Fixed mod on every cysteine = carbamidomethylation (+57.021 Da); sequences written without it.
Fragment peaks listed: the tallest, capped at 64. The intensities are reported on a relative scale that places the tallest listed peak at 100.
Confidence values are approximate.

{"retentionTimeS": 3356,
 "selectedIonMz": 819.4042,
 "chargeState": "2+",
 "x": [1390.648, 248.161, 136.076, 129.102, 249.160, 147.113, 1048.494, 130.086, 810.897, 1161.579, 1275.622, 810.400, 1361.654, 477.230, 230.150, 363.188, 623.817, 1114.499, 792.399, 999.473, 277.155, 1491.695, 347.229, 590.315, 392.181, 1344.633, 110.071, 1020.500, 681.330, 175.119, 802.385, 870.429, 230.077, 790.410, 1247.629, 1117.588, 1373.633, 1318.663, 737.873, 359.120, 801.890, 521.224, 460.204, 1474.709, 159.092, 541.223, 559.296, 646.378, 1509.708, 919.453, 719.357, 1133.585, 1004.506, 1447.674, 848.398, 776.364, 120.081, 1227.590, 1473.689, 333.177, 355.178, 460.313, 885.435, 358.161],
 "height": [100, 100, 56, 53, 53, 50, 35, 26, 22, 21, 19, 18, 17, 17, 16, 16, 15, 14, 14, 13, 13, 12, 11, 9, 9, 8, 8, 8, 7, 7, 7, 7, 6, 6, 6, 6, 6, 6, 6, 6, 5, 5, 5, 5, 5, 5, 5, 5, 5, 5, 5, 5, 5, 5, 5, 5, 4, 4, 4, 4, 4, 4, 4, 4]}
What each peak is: 1390.648 = b(11) | 248.161 = y(2) | 136.076 = imm(Y) | 129.102 = y(1)-H2O | 249.160 = a(2) | 147.113 = y(1) | 1048.494 = b(8) | 130.086 = y(1)-NH3 | 810.897 = precursor-NH3++ | 1161.579 = b(9) | 1275.622 = b(10) | 810.400 = precursor-H2O++ | 1361.654 = y(11) | 477.230 = y(4) | 230.150 = y(2)-H2O | 363.188 = y(3) | 623.817 = y(10)++ | 277.155 = b(2) | 1491.695 = b(12) | 590.315 = y(5) | 392.181 = b(3) | 1344.633 = y(11)-NH3 | 1020.500 = a(8) | 681.330 = y(11)++ | 230.077 = int(ND) | 790.410 = b(6) | 1247.629 = a(10) | 1117.588 = y(9) | 1373.633 = b(11)-NH3 | 737.873 = y(12)++ | 521.224 = b(4) | 460.204 = y(4)-NH3 | 559.296 = y(9)++ | 919.453 = b(7) | 719.357 = y(6) | 1133.585 = a(9) | 1004.506 = y(8) | 848.398 = y(7) | 1473.689 = b(12)-H2O | 358.161 = int(LDE)
Candidate: YLDELREEINDTK
Reliability: 99%
Explained intensity: 83%; Bond coverage: 12 of 12; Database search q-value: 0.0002; Measured neutral mass: 1636.794 Da; Order not fixed by the main ion series: none

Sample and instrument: Protease: trypsin. MS2 spectra: HCD, acquired on Orbitrap Exploris 480.